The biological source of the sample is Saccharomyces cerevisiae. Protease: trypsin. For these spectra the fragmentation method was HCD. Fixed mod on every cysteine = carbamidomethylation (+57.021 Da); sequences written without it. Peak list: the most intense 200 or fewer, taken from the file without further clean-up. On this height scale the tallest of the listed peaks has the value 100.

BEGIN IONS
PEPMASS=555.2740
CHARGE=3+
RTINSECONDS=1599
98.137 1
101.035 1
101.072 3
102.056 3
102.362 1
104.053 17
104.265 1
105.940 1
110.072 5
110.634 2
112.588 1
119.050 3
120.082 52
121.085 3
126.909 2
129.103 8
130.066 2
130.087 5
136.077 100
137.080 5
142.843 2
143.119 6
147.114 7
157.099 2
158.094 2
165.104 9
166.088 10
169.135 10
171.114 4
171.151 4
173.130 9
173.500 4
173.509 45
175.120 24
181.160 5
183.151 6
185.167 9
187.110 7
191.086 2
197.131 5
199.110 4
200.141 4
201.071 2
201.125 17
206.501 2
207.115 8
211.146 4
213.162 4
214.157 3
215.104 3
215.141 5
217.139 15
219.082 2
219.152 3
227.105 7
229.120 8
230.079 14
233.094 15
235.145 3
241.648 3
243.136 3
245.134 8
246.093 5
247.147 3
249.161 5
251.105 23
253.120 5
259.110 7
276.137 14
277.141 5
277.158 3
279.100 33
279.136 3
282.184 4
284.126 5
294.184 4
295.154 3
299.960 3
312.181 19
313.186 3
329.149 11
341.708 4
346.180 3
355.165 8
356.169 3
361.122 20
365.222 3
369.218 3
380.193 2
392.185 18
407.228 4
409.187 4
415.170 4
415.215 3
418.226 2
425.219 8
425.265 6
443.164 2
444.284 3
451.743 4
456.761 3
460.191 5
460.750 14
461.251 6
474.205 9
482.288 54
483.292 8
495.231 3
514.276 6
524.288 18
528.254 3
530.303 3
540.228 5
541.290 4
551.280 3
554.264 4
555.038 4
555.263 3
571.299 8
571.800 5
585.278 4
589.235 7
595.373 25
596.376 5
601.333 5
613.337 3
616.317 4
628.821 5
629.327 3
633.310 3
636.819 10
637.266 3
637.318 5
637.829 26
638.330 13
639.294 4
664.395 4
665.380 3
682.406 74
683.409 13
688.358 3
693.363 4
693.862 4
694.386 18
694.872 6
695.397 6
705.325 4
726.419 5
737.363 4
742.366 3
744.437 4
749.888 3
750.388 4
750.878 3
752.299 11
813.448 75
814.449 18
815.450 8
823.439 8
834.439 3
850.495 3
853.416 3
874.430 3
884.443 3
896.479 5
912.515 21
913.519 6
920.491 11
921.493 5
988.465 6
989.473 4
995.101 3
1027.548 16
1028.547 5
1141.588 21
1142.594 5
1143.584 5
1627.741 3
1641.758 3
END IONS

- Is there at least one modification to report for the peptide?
  No, none.

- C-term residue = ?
  The residue is arginine (R).

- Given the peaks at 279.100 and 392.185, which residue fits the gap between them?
  A difference of 113.085 is observed; it matches leucine or isoleucine (L/I), residue mass 113.084.

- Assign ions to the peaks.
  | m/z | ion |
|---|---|
| 175.120 | y1 +R |
| 312.181 | y2 +H |
| 425.265 | y3 +I |
| 482.288 | y4 +G |
| 241.648 | y4^2 |
| 595.373 | y5 +L |
| 682.406 | y6 +S |
| 341.708 | y6^2 |
| 813.448 | y7 +M |
| 407.228 | y7^2 |
| 912.515 | y8 +V |
| 456.761 | y8^2 |
| 1027.548 | y9 +D |
| 514.276 | y9^2 |
| 1141.588 | y10 +N |
| 571.299 | y10^2 |
| 636.819 | y11^2 +M |
| 693.363 | y12^2 +L |
| 750.878 | y13^2 +D |
| 279.100 | b2 +YD |
| 392.185 | b3 +L |
| 637.266 | b5 +MN |
| 752.299 | b6 +D |
| 158.094 | y1-NH3 |
| 295.154 | y2-NH3 |
| 664.395 | y6-H2O |
| 665.380 | y6-NH3 |
| 742.366 | y13-NH3^2 |
| 251.105 | a2 |
| 143.119 | int LG-CO |
| 171.114 | int LG |
| 173.130 | int SL-CO |
| 187.110 | int DV-CO |
| 191.086 | int MS-CO |
| 201.071 | int MS-H2O |
| 201.125 | int SL |
| 215.104 | int DV |
| 217.139 | int LM-CO |
| 219.082 | int MS |
| 229.120 | int DL |
| 230.079 | int ND |
| 245.134 | int LM |
| 246.093 | int MN |
| 329.149 | int NDV |
| 361.122 | int MND |
| 460.191 | int MNDV |
| 474.205 | int DLMN |
| 104.053 | M immonium |
| 110.072 | H immonium |
| 136.077 | Y immonium |
| 137.080 | Y immonium iso1 |
| 313.186 | y2 iso1 |
| 483.292 | y4 iso1 |
| 571.800 | y10^2 iso1 |
| 596.376 | y5 iso1 |
| 637.318 | y11^2 iso1 |
| 683.409 | y6 iso1 |
| 693.862 | y12^2 iso1 |
| 814.449 | y7 iso1 |
| 815.450 | y7 iso2 |
| 913.519 | y8 iso1 |
| 1028.547 | y9 iso1 |
| 1142.594 | y10 iso1 |

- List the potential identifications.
  YDLMNDVMSLGIHR (99%)